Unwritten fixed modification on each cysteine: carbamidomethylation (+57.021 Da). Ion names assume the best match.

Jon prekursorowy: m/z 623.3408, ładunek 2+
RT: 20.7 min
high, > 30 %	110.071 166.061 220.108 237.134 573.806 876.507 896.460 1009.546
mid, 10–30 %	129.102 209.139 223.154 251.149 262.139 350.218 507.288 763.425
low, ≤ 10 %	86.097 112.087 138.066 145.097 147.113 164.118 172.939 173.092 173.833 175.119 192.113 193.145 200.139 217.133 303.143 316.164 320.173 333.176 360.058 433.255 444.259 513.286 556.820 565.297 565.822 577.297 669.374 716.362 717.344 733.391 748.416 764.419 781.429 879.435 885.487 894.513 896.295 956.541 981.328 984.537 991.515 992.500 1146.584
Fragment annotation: immonium L/I = 86.097; immonium H = 110.071; immonium R-NH3 = 112.087; AK internal = 200.139; a(2) = 209.139; HL-CO internal = 223.154; b(2) = 237.134; HL internal = 251.149; y(2) = 262.139; PFA internal = 316.164; YR internal = 320.173; y(3) = 333.176; b(3) = 350.218; LYR internal = 433.255; PFAK internal = 444.259; b(4) = 513.286; b(9)^2 = 556.820; y(9)-NH3^2 = 565.297; y(9)^2 = 573.806; y(5) = 577.297; y(6) = 733.391; b(6)-H2O = 748.416; y(7)-NH3 = 879.435; y(7) = 896.460; a(8) = 956.541; b(8) = 984.537; y(8) = 1009.546
Interpretation: VHLYRPFAKD
Estimated confidence: firm, 99%
PTMs: none
Error: +0.4 ppm
Backbone bonds with an ion: 8 of 9
Taxon: Pseudoramibacter alactolyticus
Neutral mass: 1244.667 Da
Peptide ends: one end was not made by the enzyme
Order taken from the database: P6-F7

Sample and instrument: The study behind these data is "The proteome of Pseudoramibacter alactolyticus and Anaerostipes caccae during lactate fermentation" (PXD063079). The study covers Anaerostipes caccae and Pseudoramibacter alactolyticus. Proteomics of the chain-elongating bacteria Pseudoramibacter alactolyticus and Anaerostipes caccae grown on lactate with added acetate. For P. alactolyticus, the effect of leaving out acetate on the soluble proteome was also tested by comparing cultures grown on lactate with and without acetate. The sample: material: cells; time: mid-exponential phase. Digestion was done with trypsin. These are HCD spectra acquired on Q Exactive.